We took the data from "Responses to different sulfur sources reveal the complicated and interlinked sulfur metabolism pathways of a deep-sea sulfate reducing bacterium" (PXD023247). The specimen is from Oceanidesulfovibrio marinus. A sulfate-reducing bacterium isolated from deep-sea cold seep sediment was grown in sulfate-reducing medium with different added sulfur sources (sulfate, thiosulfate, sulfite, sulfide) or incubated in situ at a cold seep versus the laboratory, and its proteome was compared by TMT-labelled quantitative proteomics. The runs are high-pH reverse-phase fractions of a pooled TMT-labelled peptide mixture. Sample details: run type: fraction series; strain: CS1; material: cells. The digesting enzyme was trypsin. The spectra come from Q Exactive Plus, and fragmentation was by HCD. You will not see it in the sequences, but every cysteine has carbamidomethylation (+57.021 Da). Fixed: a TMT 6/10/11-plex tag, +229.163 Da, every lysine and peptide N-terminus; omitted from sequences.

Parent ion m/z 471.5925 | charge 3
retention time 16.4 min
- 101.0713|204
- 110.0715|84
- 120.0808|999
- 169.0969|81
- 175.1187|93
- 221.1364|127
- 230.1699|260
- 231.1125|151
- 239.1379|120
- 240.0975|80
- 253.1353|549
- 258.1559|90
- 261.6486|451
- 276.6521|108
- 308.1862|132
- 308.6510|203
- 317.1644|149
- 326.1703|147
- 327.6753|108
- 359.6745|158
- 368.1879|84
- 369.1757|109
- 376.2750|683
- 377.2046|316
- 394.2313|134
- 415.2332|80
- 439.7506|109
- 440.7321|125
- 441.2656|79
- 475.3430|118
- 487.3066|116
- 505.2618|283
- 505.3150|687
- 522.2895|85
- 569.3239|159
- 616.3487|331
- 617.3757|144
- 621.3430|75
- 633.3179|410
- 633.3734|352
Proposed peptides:
* M[Oxidation]QQFQEK (99%)
Mods: oxidation on M1; Chemical formula: C56[13C]8H103N13[15N]2O18S; Theoretical neutral mass: 1411.7535 Da; Mass error: +1.5 ppm; Source protein: OmpH family outer membrane protein (DQK91_20255, A0A6P1ZAS1); Organism: Oceanidesulfovibrio marinus
Annotated peaks: Imm-Q = 101.0713; Imm-F = 120.0808; tag ion = 230.1699; y3-H2O^2 = 308.1862; y1 = 376.2750; b1 = 377.2046; b2-CH4SO = 441.2656; y2-H2O = 487.3066; b2 = 505.2618; y2 = 505.3150; b3-CH4SO = 569.3239; y3-NH3 = 616.3487; b3 = 633.3179; y3 = 633.3734